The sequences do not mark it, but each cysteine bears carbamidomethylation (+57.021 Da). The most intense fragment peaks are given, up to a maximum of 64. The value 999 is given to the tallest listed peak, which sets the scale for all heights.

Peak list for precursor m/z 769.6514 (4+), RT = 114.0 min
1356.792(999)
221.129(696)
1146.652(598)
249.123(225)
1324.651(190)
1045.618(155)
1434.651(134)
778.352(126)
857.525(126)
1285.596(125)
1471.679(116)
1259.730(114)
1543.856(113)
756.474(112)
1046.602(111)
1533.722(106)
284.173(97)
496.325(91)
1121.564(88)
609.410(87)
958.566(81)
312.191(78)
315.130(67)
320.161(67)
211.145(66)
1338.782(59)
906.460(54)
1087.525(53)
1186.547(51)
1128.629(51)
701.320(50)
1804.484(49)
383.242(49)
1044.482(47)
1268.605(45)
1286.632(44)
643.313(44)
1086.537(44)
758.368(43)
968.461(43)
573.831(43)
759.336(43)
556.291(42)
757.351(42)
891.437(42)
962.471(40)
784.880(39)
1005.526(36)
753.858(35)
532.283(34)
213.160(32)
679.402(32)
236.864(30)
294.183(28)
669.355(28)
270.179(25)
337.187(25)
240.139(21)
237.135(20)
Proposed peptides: {"TFAQDLTNQKGDDVWPITSTTFILVHK": "firm, 99%"}
PTMs: none; Elemental formula: C140H215N35O43; Calculated monoisotopic mass: 3074.5713 Da; Precursor mass error: +1.7 ppm; Matched intensity: 65%; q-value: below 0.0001; Order not fixed by the main ion series: T1-F2, Q4-D13, T18-S19, H26-K27
Ion assignments: internal-PI = 211.145, internal-LV = 213.160, a2 = 221.129, internal-VH = 237.135, b2 = 249.123, y2 = 284.173, internal-PIT-H2O = 294.183, internal-PIT = 312.191, internal-AQD = 315.130, b3 = 320.161, y3 = 383.242, y4 = 496.325, y10²⁺ = 573.831, y5 = 609.410, y6 = 756.474, y7 = 857.525, y8 = 958.566, y10 = 1146.652, y11 = 1259.730, y12-H2O = 1338.782, y12 = 1356.792, b13 = 1434.651, b14 = 1533.722

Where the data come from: Organism: Salmonella enterica subsp. enterica serovar Typhimurium str. 14028S. Sample conditions: strain: 14028s (NCTC 12023); genotype: wild type; material: whole cell lysate; treatment: growth temperature 20 °C; medium: LB medium. Digestion protease: trypsin. Measured on Q Exactive.